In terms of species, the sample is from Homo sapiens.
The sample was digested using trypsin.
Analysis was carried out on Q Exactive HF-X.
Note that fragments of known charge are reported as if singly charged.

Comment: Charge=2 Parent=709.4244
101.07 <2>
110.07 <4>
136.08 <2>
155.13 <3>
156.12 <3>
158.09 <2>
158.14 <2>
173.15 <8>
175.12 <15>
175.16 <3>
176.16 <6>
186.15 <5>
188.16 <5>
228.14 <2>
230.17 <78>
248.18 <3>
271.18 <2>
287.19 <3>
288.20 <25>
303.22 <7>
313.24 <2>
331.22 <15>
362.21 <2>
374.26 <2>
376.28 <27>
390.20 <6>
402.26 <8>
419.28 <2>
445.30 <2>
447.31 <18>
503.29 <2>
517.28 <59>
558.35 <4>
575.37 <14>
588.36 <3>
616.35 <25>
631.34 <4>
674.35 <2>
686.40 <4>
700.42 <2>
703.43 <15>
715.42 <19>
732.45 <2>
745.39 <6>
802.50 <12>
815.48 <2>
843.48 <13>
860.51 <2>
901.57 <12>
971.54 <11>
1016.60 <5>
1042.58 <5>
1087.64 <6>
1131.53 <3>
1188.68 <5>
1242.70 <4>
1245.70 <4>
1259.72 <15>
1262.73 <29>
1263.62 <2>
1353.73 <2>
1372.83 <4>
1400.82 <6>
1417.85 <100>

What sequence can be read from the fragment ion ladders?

Neutral mass 1416.834 Da (precursor m/z 709.4244, 2+).

The y ions, taken from the C-terminus, build up from water plus a proton (19.018):
y1 376.28: +357.26 = K(+229.16)
y2 447.31: +71.03 = A
y3 575.37: +128.06 = Q
y4 703.43: +128.06 = Q
y5 802.50: +99.07 = V
y6 901.57: +99.07 = V
y7 1016.60: +115.03 = D
y8 1087.64: +71.04 = A
The gap from the last y ion to the whole peptide (MH+) is 330.20, which corresponds to T with the terminal +229.16

b fragments, read from the N-terminus, starting with one proton (1.007):
b1 331.22: +330.21 = T with the terminal +229.16
b2 402.26: +71.04 = A
b3 517.28: +115.02 = D
b4 616.35: +99.07 = V
b5 715.42: +99.07 = V
b6 843.48: +128.06 = Q
b7 971.54: +128.06 = Q
b8 1042.58: +71.04 = A
From the last b ion to the whole peptide (MH+, less water): 357.25 = K(+229.16)

Calculated mass 1416.834 Da; matched peptide [TMT6plex]-TADVVQQAK[TMT6plex].

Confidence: 99%
Interpreted peaks: {"101.07": "Q immonium", "228.14": "internal VQ", "230.17": "intact tag", "303.22": "a1", "331.22": "b1", "374.26": "a2", "376.28": "y1", "402.26": "b2", "447.31": "y2", "517.28": "b3", "558.35": "y3-17", "575.37": "y3", "588.36": "a4", "616.35": "b4", "686.40": "y4-17", "700.42": "precursor-18^2", "703.43": "y4", "715.42": "b5", "802.50": "y5", "815.48": "a6", "843.48": "b6", "901.57": "y6", "971.54": "b7", "1016.60": "y7", "1042.58": "b8", "1087.64": "y8", "1417.85": "precursor"}